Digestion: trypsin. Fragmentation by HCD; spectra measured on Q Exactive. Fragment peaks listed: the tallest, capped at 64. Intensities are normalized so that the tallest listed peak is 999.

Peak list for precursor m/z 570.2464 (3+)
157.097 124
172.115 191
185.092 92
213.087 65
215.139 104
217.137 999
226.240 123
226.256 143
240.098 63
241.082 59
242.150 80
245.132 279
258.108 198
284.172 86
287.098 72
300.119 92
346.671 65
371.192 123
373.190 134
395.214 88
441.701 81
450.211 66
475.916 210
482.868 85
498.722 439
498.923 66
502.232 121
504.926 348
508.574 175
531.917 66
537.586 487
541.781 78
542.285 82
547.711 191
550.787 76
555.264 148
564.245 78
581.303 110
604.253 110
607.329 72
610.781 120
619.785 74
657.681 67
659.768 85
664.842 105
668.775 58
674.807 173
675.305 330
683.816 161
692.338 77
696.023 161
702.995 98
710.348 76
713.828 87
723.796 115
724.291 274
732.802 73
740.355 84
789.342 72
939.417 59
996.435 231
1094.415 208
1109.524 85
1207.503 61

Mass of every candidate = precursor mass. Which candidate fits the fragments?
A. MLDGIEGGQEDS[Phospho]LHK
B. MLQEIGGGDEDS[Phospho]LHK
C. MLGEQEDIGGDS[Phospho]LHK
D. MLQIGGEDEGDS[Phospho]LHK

B; MLQEIGGGDEDS[Phospho]LHK. Compare the matched b and y ions: 5 for A, 11 for B, 5 for C and 7 for D.

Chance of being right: 99%
Assignments: a2+ 217.137, p-H3PO4+++ 537.586, y10-H3PO4++ 498.722, b2+ 245.132, y13-NH3++ 724.291, y10-H3PO4+ 996.435, y10+ 1094.415, int QE 258.108, y10++ 547.711, y13-H3PO4++ 683.816, y11-H3PO4++ 555.264, b3+ 373.190, int LQE 371.192, b4+ 502.232, y13-H2O++ 723.796, y5-H3PO4+ 581.303, y11++ 604.253, y2+ 284.172, y12-H2O++ 659.768, y11-H3PO4+ 1109.524, y14-H3PO4++ 740.355, y8-H3PO4++ 441.701, int LQ 242.150, y6-H3PO4+ 710.348, y12-H3PO4++ 619.785, y13++ 732.802, int GGGD 287.098, y14++ 789.342, int QE-H2O 240.098, y11+ 1207.503, y9-H3PO4+ 939.417, y12++ 668.775